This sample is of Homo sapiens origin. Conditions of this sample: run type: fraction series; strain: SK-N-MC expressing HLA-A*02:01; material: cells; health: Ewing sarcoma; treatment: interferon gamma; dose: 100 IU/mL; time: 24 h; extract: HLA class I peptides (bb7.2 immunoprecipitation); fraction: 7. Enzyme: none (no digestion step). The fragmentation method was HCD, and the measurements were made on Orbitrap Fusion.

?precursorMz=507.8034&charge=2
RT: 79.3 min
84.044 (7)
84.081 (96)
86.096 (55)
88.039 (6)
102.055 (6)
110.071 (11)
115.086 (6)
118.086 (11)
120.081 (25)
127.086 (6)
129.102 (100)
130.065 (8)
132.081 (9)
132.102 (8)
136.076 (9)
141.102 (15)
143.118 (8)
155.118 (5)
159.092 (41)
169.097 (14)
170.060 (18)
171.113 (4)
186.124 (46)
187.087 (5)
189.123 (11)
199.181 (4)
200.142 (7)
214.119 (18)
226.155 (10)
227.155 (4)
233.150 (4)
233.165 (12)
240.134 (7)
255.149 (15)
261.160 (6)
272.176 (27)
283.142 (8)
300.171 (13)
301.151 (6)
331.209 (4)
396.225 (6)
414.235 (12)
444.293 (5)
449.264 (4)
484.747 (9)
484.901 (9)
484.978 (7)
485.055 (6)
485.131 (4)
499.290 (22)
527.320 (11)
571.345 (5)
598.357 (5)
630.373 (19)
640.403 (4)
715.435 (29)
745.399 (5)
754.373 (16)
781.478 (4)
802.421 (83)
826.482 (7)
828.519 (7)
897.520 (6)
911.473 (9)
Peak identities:
mz,ion
84.08,immonium K-17
86.10,immonium L/I
88.04,immonium D
118.09,y1
159.09,immonium W
171.11,y2-18
189.12,y2
272.18,a2
300.17,b2
301.15,DGK internal
414.24,LDGK internal
449.26,b8^2+
499.29,precursor-17^2+
715.44,y7
826.48,b7
828.52,y8
897.52,b8
ID: WLDGKIIAV
Certainty: very high
Competing matches: none close
PTMs: none | Monoisotopic mass: 1013.5910 Da | Protein match: Arginyl-tRNA--protein transferase 1 (ATE1, O95260) | Organism: Homo sapiens | Precursor neutral mass: 1013.592 Da | Residues the ladder does not order: D3-I7
Further peaks fit a co-eluting peptide: NVGDWLRGV (2+, m/z 508.27): b2 214.12, y3 331.21, y4 444.29, y5 630.37, y6 745.40, y7 802.42